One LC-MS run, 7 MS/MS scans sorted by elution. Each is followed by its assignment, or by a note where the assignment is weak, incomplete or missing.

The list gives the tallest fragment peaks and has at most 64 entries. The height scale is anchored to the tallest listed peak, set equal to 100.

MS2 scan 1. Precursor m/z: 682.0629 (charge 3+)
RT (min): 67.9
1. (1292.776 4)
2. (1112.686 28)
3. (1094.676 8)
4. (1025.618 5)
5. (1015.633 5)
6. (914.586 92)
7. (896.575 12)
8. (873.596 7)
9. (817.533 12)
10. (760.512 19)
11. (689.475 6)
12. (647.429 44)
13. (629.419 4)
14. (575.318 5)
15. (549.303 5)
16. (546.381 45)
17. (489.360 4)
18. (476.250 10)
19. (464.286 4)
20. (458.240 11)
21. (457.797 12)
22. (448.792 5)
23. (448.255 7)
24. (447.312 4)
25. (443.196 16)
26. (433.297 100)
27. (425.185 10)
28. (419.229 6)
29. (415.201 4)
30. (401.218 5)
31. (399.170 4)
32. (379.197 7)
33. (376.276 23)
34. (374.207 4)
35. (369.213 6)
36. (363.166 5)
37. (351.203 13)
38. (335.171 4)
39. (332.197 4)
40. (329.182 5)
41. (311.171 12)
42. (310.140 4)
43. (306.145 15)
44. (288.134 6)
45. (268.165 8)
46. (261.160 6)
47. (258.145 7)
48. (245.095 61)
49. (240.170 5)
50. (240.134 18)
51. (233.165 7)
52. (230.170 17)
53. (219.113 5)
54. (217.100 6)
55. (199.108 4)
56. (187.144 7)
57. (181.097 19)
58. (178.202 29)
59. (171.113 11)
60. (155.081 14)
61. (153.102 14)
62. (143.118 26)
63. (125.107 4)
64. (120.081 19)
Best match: GISAFLVPM(ox)PTPGLTLGK(tmt) (prob. 0.95)
Chemical formula: C92[13C]4H159N20[15N]O25S
Calculated monoisotopic mass: 2043.1641 Da
Bond coverage: 13 of 17
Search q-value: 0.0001
Protein's organism: Mus musculus
Fragment matches: 433.297 [y2] | 914.586 [y7] | 245.095 [internal PM(ox)] | 546.381 [y3] | 647.429 [y4] | 1112.686 [y9] | 143.118 [a2] | 376.276 [y1] | 760.512 [y5] | 181.097 [internal PT-H2O] | 120.081 [Imm-F] | 240.134 [b3-H2O] | 230.170 [whole tag] | 443.196 [internal PM(ox)PT] | 306.145 [internal SAF] | 153.102 [b2-H2O] | 155.081 [internal PG] | 817.533 [y6] | 457.797 [y7^2+] | 311.171 [b4-H2O] | 896.575 [y7-H2O] | 171.113 [b2] | 458.240 [b5-H2O] | 476.250 [b5] | 268.165 [internal PGL] | 1094.676 [y9-H2O] | 448.255 [a5] | 258.145 [b3] | 233.165 [internal FL-CO] | 261.160 [internal FL] | 369.213 [internal TPGL] | 419.229 [internal ISAF] | 217.100 [internal PM(ox)-CO] | 288.134 [internal SAF-H2O] | 448.792 [y7-H2O^2+] | 1015.633 [y8] | 219.113 [internal AF] | 329.182 [b4] | 629.419 [y4-H2O] | 199.108 [internal PT] | 1292.776 [y11-CH4SO] | 332.197 [internal AFL]

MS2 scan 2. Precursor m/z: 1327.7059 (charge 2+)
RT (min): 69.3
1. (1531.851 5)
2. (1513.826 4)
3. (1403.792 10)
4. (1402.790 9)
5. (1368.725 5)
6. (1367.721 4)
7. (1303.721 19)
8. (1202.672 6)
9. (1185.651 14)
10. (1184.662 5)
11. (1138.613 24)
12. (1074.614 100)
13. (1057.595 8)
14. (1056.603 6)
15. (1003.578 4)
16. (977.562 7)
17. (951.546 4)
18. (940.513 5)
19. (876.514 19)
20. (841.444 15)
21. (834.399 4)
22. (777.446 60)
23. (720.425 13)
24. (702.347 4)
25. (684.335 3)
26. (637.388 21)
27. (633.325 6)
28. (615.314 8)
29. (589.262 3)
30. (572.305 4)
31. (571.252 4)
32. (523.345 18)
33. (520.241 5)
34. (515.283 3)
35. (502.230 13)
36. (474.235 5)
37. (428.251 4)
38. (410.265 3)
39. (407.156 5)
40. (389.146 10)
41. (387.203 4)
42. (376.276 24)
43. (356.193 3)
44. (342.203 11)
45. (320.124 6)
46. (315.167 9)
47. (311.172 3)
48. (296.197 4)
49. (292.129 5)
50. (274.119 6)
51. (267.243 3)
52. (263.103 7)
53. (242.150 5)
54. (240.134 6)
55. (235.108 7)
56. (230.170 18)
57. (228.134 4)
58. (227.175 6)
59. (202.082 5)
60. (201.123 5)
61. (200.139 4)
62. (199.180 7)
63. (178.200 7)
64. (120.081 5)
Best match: LLDFGSLSNLQVTQPTVGM(ox)NFK(tmt) (prob. 0.90)
Chemical formula: C116[13C]4H193N28[15N]O36S
Calculated monoisotopic mass: 2653.3988 Da
Bond coverage: 10 of 21
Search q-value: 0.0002
Protein's organism: Mus musculus
Fragment matches: 1074.614 [y8-CH4SO] | 777.446 [y5-CH4SO] | 1138.613 [y8] | 376.276 [y1] | 637.388 [y3] | 1303.721 [y10-CH4SO] | 876.514 [y6-CH4SO] | 230.170 [whole tag] | 523.345 [y2] | 841.444 [y5] | 502.230 [internal PTVGM(ox)] | 720.425 [y4-CH4SO] | 342.203 [b3] | 1403.792 [y11-CH4SO iso1] | 1402.790 [y11-CH4SO] | 315.167 [internal LSN] | 615.314 [b6-H2O] | 977.562 [y7-CH4SO] | 199.180 [a2] | 633.325 [b6] | 227.175 [b2] | 1202.672 [y9-CH4SO] | 320.124 [internal DFG] | 274.119 [internal FGS-H2O] | 120.081 [Imm-F] | 1368.725 [y10 iso1] | 292.129 [internal FGS] | 407.156 [internal DFGS] | 940.513 [y6] | 1367.721 [y10] | 428.251 [internal LSNL] | 356.193 [internal NLQ]

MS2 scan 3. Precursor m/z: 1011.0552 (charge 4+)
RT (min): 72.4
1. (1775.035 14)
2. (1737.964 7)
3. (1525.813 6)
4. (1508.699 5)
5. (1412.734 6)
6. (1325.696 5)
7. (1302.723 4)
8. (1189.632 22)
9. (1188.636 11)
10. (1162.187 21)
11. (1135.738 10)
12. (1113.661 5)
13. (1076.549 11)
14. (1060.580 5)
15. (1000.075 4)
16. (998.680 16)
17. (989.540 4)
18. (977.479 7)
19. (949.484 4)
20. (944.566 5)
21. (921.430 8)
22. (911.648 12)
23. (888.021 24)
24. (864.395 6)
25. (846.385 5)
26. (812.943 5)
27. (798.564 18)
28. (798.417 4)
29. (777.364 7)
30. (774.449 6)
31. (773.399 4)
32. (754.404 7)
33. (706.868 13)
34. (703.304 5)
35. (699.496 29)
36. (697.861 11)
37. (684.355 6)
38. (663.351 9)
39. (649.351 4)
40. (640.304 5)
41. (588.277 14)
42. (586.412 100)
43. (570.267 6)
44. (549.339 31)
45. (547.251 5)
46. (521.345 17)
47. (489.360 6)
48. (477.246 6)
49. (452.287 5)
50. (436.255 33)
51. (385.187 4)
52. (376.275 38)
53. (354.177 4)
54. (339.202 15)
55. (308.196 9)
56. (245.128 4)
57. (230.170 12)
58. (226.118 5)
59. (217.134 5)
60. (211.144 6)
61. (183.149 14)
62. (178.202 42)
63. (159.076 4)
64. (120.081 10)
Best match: LSSSFGNLDPFGTGQPLPPLQIPQQSAQHSIVLPLK(tmt) (prob. 0.90)
Chemical formula: C182[13C]4H295N46[15N]O53
Calculated monoisotopic mass: 4040.1938 Da
Bond coverage: 14 of 35
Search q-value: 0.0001
Protein's organism: Mus musculus
Fragment matches: 586.412 [y3] | 376.275 [y1] | 436.255 [internal QPLP] | 549.339 [internal PPLQI] | 699.496 [y4] | 888.021 [y14^2+] | 1162.187 [y19^2+] | 798.564 [y5] | 998.680 [y7] | 339.202 [internal QPL] | 183.149 [internal PL-CO] | 1775.035 [y14] | 588.277 [internal PFGTGQ] | 230.170 [whole tag] | 911.648 [y6] | 1135.738 [y8] | 120.081 [Imm-F] | 308.196 [internal PLP] | 921.430 [b9] | 489.360 [y2] | 211.144 [internal PL] | 1508.699 [b15] | 452.287 [internal PLQI] | 226.118 [internal QP] | 640.304 [internal PQQSAQ] | 944.566 [y15^2+] | 217.134 [internal PF-CO] | 1113.661 [y18^2+] | 245.128 [internal PF] | 1000.075 [y16-NH3^2+] | 159.076 [internal GT] | 354.177 [internal PQQ]

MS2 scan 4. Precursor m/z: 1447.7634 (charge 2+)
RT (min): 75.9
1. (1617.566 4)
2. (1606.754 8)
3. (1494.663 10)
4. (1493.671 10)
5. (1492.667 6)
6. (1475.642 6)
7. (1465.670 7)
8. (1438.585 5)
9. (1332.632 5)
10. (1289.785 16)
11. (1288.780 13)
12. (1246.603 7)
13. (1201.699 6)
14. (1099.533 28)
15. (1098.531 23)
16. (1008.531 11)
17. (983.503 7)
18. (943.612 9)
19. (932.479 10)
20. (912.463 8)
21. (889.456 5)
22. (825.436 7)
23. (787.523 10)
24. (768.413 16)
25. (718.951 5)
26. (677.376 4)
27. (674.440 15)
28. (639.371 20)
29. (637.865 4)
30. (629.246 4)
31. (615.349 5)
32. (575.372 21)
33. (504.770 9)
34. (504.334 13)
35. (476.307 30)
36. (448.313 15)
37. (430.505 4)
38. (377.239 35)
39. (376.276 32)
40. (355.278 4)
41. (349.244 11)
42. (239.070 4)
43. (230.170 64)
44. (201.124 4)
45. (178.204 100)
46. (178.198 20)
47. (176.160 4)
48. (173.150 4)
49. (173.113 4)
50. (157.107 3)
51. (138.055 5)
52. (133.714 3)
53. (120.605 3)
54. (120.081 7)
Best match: (tmt)-FVYEGSADFSC(cam)LPTFGVIVAQK(tmt) at M+1 (prob. 0.99)
Chemical formula: C129[13C]8H207N27[15N]2O37S
Calculated monoisotopic mass: 2892.5137 Da
Bond coverage: 17 of 21
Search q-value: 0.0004
Protein's organism: Mus musculus
Fragment matches: 230.170 [whole tag] | 377.239 [b1] | 376.276 [y1] | 476.307 [b2] | 1099.533 [b8 iso1] | 1098.531 [b8] | 575.372 [y3] | 639.371 [b3] | 768.413 [b4] | 1289.785 [y10 iso1] | 674.440 [y4] | 448.313 [a2] | 1288.780 [y10] | 504.334 [y2] | 349.244 [a1] | 787.523 [y5] | 1494.663 [b11 iso2] | 1493.671 [b11 iso1] | 943.612 [y7] | 912.463 [b6] | 983.503 [b7] | 120.081 [Imm-F] | 825.436 [b5] | 1492.667 [b11] | 1332.632 [b10] | 615.349 [internal PTFGVI]

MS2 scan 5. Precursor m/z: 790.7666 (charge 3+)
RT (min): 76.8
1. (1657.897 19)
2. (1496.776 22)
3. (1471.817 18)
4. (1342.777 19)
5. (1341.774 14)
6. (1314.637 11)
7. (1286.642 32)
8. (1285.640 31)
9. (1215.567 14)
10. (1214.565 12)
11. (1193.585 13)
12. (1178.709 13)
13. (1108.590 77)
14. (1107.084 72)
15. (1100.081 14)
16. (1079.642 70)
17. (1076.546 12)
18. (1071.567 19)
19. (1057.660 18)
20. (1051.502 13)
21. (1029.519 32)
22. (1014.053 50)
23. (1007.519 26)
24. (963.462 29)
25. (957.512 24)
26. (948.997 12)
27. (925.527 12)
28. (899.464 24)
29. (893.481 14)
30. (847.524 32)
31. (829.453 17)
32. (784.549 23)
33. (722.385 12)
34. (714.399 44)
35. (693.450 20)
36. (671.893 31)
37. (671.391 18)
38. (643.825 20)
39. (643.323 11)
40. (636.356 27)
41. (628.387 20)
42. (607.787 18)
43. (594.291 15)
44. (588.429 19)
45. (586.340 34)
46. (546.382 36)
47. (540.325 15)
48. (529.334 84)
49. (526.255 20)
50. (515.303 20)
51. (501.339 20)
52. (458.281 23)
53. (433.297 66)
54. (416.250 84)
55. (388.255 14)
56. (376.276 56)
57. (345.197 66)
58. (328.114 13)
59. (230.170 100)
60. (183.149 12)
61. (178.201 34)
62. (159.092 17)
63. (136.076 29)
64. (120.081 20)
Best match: not identified

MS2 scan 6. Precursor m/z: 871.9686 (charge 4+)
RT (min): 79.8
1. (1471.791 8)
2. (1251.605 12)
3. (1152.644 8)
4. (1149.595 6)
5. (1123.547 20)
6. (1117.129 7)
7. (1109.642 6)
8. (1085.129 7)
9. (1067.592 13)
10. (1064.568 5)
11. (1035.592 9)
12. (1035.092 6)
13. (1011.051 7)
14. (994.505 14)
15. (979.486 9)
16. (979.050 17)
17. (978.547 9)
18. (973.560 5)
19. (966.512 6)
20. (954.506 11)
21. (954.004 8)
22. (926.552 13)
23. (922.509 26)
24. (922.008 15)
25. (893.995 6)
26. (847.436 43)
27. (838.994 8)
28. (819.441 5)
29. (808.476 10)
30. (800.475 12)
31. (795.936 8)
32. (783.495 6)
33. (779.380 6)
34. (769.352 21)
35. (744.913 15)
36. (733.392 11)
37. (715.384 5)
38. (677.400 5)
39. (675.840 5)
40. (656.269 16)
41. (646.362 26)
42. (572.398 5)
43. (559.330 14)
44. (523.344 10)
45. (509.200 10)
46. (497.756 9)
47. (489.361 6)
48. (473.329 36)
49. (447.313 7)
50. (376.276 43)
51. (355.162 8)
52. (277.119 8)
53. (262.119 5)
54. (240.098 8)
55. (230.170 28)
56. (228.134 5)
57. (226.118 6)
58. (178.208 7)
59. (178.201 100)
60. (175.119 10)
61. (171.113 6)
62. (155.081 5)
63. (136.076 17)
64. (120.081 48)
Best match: (tmt)-SELSSNFEQVILGLM(ox)TPTVLYDVQELRR at M+2 (prob. 0.90)
Chemical formula: C151[13C]4H253N38[15N]O49S
Calculated monoisotopic mass: 3481.8330 Da
Bond coverage: 11 of 27
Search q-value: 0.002
Protein's organism: Mus musculus
Fragment matches: 120.081 [Imm-F] | 847.436 [b6] | 230.170 [whole tag] | 922.509 [y16-CH4SO^2+ iso1] | 646.362 [b4] | 1123.547 [b8] | 136.076 [Imm-Y] | 922.008 [y16-CH4SO^2+] | 744.913 [y12^2+] | 994.505 [b7] | 559.330 [b3] | 1251.605 [b9] | 800.475 [y6] | 954.506 [y16^2+ iso1] | 733.392 [b5] | 175.119 [y1] | 1471.791 [y12-NH3] | 954.004 [y16^2+] | 966.512 [a7] | 819.441 [a6] | 715.384 [b5-H2O]

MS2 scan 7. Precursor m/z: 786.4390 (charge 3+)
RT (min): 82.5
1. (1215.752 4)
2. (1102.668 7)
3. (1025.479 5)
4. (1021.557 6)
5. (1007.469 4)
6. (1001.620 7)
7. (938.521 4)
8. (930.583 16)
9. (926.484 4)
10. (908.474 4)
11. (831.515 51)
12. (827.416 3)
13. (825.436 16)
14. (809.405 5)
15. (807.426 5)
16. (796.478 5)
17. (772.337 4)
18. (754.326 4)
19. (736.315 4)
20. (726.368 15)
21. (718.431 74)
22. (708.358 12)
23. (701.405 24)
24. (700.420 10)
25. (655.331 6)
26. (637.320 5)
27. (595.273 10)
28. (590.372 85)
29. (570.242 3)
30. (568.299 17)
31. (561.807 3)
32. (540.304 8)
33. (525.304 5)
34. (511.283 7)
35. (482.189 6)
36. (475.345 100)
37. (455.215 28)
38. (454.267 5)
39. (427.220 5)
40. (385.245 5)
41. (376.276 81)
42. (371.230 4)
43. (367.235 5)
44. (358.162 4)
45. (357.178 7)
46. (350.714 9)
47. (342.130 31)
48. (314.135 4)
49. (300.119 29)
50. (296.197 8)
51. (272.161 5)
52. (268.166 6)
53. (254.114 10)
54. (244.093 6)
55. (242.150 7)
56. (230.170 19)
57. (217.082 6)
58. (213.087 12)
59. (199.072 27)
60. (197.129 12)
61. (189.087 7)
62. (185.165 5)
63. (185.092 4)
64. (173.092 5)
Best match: DTTPDELLSAVLTAVLQDVK(tmt) (prob. 0.99)
Chemical formula: C101[13C]4H178N23[15N]O36
Calculated monoisotopic mass: 2356.2940 Da
Bond coverage: 11 of 19
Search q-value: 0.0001
Protein's organism: Mus musculus
Fragment matches: 475.345 [y2] | 590.372 [y3] | 376.276 [y1] | 718.431 [y4] | 831.515 [y5] | 342.130 [internal PDE] | 300.119 [b3-H2O] | 455.215 [internal PDEL] | 199.072 [b2-H2O] | 701.405 [y4-NH3] | 230.170 [whole tag] | 568.299 [internal PDELL] | 930.583 [y6] | 213.087 [internal PD] | 700.420 [y4-H2O] | 350.714 [y4-H2O^2+] | 1102.668 [y8] | 1001.620 [y7] | 242.150 [internal LQ] | 357.178 [internal LQD] | 189.087 [a2] | 217.082 [b2] | 655.331 [internal PDELLS] | 244.093 [internal QD] | 1025.479 [b10-H2O] | 385.245 [internal LLSA] | 272.161 [internal LSA] | 173.092 [internal TA] | 185.092 [internal PD-CO] | 371.230 [internal LSAV] | 314.135 [internal TPD] | 1215.752 [y9] | 754.326 [b7-H2O] | 358.162 [internal DEL] | 772.337 [b7]

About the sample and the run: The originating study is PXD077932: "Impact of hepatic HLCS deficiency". The origin of the sample is Mus musculus. Study of how liver-specific loss of the biotin ligase Hlcs, which removes all biotin-dependent carboxylation, changes the liver proteome. Livers of 24 h fasted Hlcs floxed mice injected with eGFP (control) or iCre virus were pooled in one TMT 10-plex set and fractionated into 24 fractions. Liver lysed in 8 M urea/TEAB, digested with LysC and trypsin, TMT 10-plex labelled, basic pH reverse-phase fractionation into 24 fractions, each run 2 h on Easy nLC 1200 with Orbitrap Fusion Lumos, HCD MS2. Sample details: run type: fraction series; material: liver; genotype: Hlcs floxed; time: 24 h fasted; tmt mix: eGFP-injected control and iCre-injected Hlcs liver knockout; fraction: 11. The protease used was trypsin. Data were collected with HCD fragmentation on Orbitrap Fusion Lumos.